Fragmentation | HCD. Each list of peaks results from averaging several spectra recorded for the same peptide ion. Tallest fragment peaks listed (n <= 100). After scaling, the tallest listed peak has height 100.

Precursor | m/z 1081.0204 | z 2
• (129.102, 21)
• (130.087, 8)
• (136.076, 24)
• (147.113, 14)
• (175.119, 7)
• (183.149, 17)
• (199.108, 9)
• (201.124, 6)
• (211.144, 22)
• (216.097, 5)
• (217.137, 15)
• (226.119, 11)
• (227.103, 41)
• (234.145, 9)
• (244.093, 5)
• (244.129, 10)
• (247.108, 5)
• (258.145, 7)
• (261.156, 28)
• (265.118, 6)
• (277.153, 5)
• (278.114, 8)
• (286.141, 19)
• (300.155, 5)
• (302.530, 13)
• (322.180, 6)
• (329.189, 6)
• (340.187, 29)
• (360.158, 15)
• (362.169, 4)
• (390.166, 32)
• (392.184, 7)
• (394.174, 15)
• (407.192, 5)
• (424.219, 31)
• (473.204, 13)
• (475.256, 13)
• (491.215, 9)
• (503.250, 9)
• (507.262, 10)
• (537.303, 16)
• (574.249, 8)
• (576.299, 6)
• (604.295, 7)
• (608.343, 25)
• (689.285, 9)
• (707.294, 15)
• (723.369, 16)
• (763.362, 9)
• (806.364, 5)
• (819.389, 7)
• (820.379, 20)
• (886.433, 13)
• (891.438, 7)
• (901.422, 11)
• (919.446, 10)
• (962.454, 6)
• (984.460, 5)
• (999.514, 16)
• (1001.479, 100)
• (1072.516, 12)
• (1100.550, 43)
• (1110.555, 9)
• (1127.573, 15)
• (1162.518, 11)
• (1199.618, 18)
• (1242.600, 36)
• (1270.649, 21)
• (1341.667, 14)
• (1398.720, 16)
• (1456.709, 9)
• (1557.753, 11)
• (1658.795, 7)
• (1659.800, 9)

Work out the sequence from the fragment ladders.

The neutral mass of the precursor (m/z 1081.0204, 2+) is 2160.026 Da.

y ladder as read from the C-terminus, with water plus a proton (19.018) as the base:
y1 147.113: +128.095 = K
y2 261.156: +114.043 = N
y3 424.219: +163.063 = Y
y4 537.303: +113.084 = L/I
y5 608.343: +71.040 = A
y6 723.369: +115.026 = D
y7 886.433: +163.064 = Y
y8 999.514: +113.081 = L/I
y9 1127.573: +128.059 = Q
y10 1242.600: +115.027 = maybe D
y11 1341.667: +99.067 = V
y12 1456.709: +115.042 = D
y13 1557.753: +101.044 = T
y14 1658.795: +101.042 = T
Whole peptide (MH+) minus the last y ion: 502.24 = a gap that this step does not resolve

b series, reading in from the N-terminus, initial value a proton (1.007):
b2 211.144: +210.137 = a gap that could be L/I + P
b3 340.187: +129.043 = E
b4 503.250: +163.063 = Y
b5 604.295: +101.045 = T
b7 820.379: +216.084 = a gap that could be C + L/I, or D + T, or E + S
b8 919.446: +99.067 = V
b10 1162.518: +243.072 = a gap that could be D + Q, or E + N

So far the sequence reads [gap 210.137]EYTTDV[gap 115.027]QLYDALYNK, with masses in place of the unread parts. L is written for L/I.

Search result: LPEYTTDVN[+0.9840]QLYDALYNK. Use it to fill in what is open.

LP weighs 210.137, for the gap of 210.137.
N[+0.9840] weighs 115.027, for the gap of 115.027.
Peptide mass: 2160.026 Da (calculated).

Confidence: high
Peaks accounted for:
| m/z | ion |
|---|---|
| 129.102 | y1-H2O |
| 130.087 | y1-NH3 |
| 136.076 | imm Y |
| 147.113 | y1 |
| 183.149 | a2 |
| 199.108 | int PE-CO |
| 211.144 | b2 |
| 216.097 | int N[+0.9840]Q-CO |
| 227.103 | int PE |
| 244.093 | int N[+0.9840]Q |
| 244.129 | y2-NH3 |
| 247.108 | int YT-H2O |
| 261.156 | y2 |
| 265.118 | int YT |
| 277.153 | int LY |
| 278.114 | int YN |
| 300.155 | int DAL |
| 322.180 | b3-H2O |
| 340.187 | b3 |
| 390.166 | int PEY |
| 392.184 | int LYD |
| 407.192 | y3-NH3 |
| 424.219 | y3 |
| 475.256 | a4 |
| 491.215 | int PEYT |
| 503.250 | b4 |
| 537.303 | y4 |
| 576.299 | a5 |
| 604.295 | b5 |
| 608.343 | y5 |
| 707.294 | int PEYTTD |
| 723.369 | y6 |
| 820.379 | b7 |
| 886.433 | y7 |
| 891.438 | a8 |
| 901.422 | b8-H2O |
| 919.446 | b8 |
| 999.514 | y8 |
| 1072.516 | parent-NH3++ |
| 1110.555 | y9-NH3 |
| 1127.573 | y9 |
| 1162.518 | b10 |
| 1242.600 | y10 |
| 1341.667 | y11 |
| 1456.709 | y12 |
| 1557.753 | y13 |
| 1658.795 | y14 |
| 1659.800 | y14 isotope |